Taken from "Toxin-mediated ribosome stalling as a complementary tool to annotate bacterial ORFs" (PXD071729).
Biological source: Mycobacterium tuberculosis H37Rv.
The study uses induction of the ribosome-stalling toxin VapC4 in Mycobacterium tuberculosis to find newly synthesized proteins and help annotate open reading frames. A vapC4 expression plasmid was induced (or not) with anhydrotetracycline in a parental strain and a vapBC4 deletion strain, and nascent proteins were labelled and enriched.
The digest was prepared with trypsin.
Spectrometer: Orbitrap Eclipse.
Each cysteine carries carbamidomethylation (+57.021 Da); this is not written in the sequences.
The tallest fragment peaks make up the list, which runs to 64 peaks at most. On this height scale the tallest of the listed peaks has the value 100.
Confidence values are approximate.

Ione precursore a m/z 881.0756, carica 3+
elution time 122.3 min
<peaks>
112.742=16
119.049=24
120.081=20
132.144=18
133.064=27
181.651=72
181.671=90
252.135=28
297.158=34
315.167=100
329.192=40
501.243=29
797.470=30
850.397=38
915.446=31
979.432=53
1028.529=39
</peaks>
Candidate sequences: {"NSLWPATFGLACCAIEMM[+15.9949]ATAGPR": "toss-up, 45%", "NSLWPATFGLACCAIEM[+15.9949]MATAGPR": "long shot, 15%"}
What each peak is (first sequence):
<peaks>
112.742=16 ?
119.049=24 ?
120.081=20 Imm-F
132.144=18 ?
133.064=27 ?
181.651=72 ?
181.671=90 ?
252.135=28 ?
297.158=34 b3-H2O
315.167=100 b3
329.192=40 y3
501.243=29 b4
797.470=30 ?
850.397=38 y8
915.446=31 ?
979.432=53 y9
1028.529=39 ?
</peaks>